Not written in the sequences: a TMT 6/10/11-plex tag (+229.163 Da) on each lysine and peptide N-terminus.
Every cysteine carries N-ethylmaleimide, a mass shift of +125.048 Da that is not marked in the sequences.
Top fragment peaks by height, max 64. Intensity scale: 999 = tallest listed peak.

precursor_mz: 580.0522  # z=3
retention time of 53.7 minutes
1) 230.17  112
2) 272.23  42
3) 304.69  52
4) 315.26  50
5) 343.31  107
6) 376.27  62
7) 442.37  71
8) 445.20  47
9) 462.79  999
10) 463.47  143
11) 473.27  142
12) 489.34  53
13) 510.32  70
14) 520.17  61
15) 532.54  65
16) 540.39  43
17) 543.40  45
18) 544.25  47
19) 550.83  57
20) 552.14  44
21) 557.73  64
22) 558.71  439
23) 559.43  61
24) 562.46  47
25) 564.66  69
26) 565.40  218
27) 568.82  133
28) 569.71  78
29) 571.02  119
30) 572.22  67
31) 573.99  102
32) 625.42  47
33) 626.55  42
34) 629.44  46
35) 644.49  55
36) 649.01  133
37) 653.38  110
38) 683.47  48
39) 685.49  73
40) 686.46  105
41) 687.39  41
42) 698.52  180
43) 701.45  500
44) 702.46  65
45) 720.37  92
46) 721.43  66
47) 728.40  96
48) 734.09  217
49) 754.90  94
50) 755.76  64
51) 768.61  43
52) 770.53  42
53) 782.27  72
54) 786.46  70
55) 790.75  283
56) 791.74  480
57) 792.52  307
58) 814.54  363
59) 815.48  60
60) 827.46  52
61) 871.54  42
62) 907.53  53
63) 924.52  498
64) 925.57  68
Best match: LVTTGIPVVKPR (prob. 99%)
Mods: only the fixed ones | Molecular formula: C75[13C]8H146N18[15N]2O19 | Calculated mass: 1737.1282 Da | Precursor mass error: +3.8 ppm | Intensity explained: 44% | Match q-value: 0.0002 | Source protein: Bridge-like lipid transfer protein family member 2 (Bltp2, Q5SYL3) | Organism: Mus musculus
What each peak is:
1) 230.17  112 ?
2) 272.23  42 y2
3) 304.69  52 ?
4) 315.26  50 ?
5) 343.31  107 b1
6) 376.27  62 ?
7) 442.37  71 b2
8) 445.20  47 ?
9) 462.79  999 y6²⁺
10) 463.47  143 ?
11) 473.27  142 ?
12) 489.34  53 ?
13) 510.32  70 ?
14) 520.17  61 ?
15) 532.54  65 ?
16) 540.39  43 ?
17) 543.40  45 b3
18) 544.25  47 ?
19) 550.83  57 ?
20) 552.14  44 ?
21) 557.73  64 ?
22) 558.71  439 ?
23) 559.43  61 ?
24) 562.46  47 ?
25) 564.66  69 ?
26) 565.40  218 ?
27) 568.82  133 ?
28) 569.71  78 ?
29) 571.02  119 ?
30) 572.22  67 ?
31) 573.99  102 ?
32) 625.42  47 ?
33) 626.55  42 ?
34) 629.44  46 y3
35) 644.49  55 b4
36) 649.01  133 y10²⁺
37) 653.38  110 ?
38) 683.47  48 b5-H2O
39) 685.49  73 ?
40) 686.46  105 ?
41) 687.39  41 ?
42) 698.52  180 y11²⁺
43) 701.45  500 b5
44) 702.46  65 b5 M+1
45) 720.37  92 ?
46) 721.43  66 ?
47) 728.40  96 y4
48) 734.09  217 b10²⁺
49) 754.90  94 ?
50) 755.76  64 ?
51) 768.61  43 ?
52) 770.53  42 ?
53) 782.27  72 ?
54) 786.46  70 ?
55) 790.75  283 ?
56) 791.74  480 ?
57) 792.52  307 ?
58) 814.54  363 b6
59) 815.48  60 b6 M+1
60) 827.46  52 ?
61) 871.54  42 ?
62) 907.53  53 ?
63) 924.52  498 y6
64) 925.57  68 y6 M+1

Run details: The analysed material came from Mus musculus. Proteolytic enzyme: trypsin. Measured on LTQ Orbitrap Velos (CID). Low-resolution MS/MS; allow 0.5 m/z on fragment masses.